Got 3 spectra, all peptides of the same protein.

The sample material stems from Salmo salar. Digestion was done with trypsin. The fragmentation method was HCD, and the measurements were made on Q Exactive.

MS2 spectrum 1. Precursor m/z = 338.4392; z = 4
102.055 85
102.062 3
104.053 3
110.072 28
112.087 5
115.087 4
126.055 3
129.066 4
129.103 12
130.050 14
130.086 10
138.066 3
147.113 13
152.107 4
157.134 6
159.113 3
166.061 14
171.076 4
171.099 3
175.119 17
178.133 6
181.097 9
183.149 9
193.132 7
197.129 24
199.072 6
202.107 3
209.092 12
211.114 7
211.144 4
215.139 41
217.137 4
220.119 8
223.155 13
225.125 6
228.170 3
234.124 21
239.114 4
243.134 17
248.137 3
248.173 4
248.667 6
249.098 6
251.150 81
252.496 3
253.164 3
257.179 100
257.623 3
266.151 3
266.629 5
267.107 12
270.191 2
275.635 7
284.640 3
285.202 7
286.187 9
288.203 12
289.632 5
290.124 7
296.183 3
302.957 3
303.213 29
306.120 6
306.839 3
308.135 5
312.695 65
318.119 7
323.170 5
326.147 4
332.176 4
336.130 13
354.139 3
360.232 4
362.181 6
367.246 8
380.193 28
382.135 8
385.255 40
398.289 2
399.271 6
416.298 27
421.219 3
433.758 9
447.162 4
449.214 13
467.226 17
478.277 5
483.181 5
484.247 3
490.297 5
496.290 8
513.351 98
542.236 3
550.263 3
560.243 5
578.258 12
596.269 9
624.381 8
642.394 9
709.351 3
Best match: LHESELEPIRK, probability 0.99
Fragment matches: 102.055 -> E immonium, 110.072 -> H immonium, 112.087 -> R-NH3 immonium, 129.103 -> y1-H2O+, 130.086 -> y1-NH3+, 147.113 -> y1+, 183.149 -> PI-CO internal, 211.144 -> PI internal, 215.139 -> EL-CO internal, 223.155 -> a2+, 225.125 -> EL-H2O internal, 239.114 -> HE-CO internal, 243.134 -> EL internal, 248.667 -> y4-NH3++, 249.098 -> HE-H2O internal, 251.150 -> b2+, 252.496 -> y6+++, 257.179 -> y4++, 267.107 -> HE internal, 270.191 -> IR internal, 285.202 -> y2-H2O+, 286.187 -> y2-NH3+, 289.632 -> b5-H2O++, 303.213 -> y2+, 312.695 -> y5-H2O++, 336.130 -> HES-H2O internal, 354.139 -> HES internal, 362.181 -> b3-H2O+, 367.246 -> PIR internal, 380.193 -> b3+, 398.289 -> y3-H2O+, 399.271 -> y3-NH3+, 416.298 -> y3+, 433.758 -> y7-H2O++, 449.214 -> b4-H2O+, 467.226 -> b4+, 483.181 -> HESE internal, 496.290 -> EPIR internal, 513.351 -> y4+, 578.258 -> b5-H2O+, 596.269 -> b5+, 624.381 -> y5-H2O+, 642.394 -> y5+, 709.351 -> b6+

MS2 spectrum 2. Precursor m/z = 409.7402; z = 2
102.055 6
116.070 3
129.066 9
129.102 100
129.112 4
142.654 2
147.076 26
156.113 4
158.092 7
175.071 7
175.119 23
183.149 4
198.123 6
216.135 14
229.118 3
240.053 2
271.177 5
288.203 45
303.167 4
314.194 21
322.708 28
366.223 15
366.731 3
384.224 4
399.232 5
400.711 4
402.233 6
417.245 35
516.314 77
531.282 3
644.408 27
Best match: SSKVELR, probability 0.99
Fragment matches: 102.055 -> E immonium, 129.112 -> R immonium, 147.076 -> a2+, 158.092 -> y1-NH3+, 175.071 -> b2+, 175.119 -> y1+, 198.123 -> SK-H2O internal, 216.135 -> SK internal, 229.118 -> VE internal, 271.177 -> y2-NH3+, 288.203 -> y2+, 303.167 -> b3+, 314.194 -> y5-NH3++, 322.708 -> y5++, 366.223 -> y6++, 384.224 -> b4-H2O+, 399.232 -> y3-H2O+, 402.233 -> b4+, 417.245 -> y3+, 516.314 -> y4+, 531.282 -> b5+, 644.408 -> y5+

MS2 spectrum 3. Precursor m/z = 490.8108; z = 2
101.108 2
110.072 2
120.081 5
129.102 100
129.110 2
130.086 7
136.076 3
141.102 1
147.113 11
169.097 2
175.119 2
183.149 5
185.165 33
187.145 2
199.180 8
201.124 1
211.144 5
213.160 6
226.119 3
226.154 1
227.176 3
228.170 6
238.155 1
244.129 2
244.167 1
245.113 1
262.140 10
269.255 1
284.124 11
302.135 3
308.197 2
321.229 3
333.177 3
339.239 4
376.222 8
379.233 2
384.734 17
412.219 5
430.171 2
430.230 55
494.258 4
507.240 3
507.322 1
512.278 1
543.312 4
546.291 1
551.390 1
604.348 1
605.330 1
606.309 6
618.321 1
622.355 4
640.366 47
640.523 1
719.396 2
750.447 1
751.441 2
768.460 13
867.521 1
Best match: LVKPLPADK, probability 0.99
Fragment matches: 101.108 -> K immonium, 129.102 -> y1-H2O+, 130.086 -> y1-NH3+, 141.102 -> PA-CO internal, 147.113 -> y1+, 169.097 -> PA internal, 185.165 -> a2+, 211.144 -> b4-NH3++, 213.160 -> b2+, 226.154 -> KP internal, 228.170 -> VK internal, 244.129 -> y2-H2O+, 245.113 -> y2-NH3+, 262.140 -> y2+, 284.124 -> PAD internal, 308.197 -> PLP internal, 333.177 -> y3+, 339.239 -> KPL internal, 376.222 -> y7-NH3++, 379.233 -> PLPA internal, 384.734 -> y7++, 412.219 -> y4-H2O+, 430.230 -> y4+, 494.258 -> PLPAD internal, 543.312 -> y5+, 551.390 -> b5+, 622.355 -> y6-H2O+, 640.366 -> y6+, 750.447 -> y7-H2O+, 751.441 -> y7-NH3+, 768.460 -> y7+, 867.521 -> y8+

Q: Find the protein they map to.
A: Saxitoxin and tetrodotoxin-binding protein 1 (LOC106611802, A0A1S3SU51).

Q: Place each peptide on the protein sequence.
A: LVKPLPADK (37-45), SSKVELR (74-80), LHESELEPIRK (166-176).

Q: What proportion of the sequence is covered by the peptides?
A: Coverage = 27/207 residues = 13%.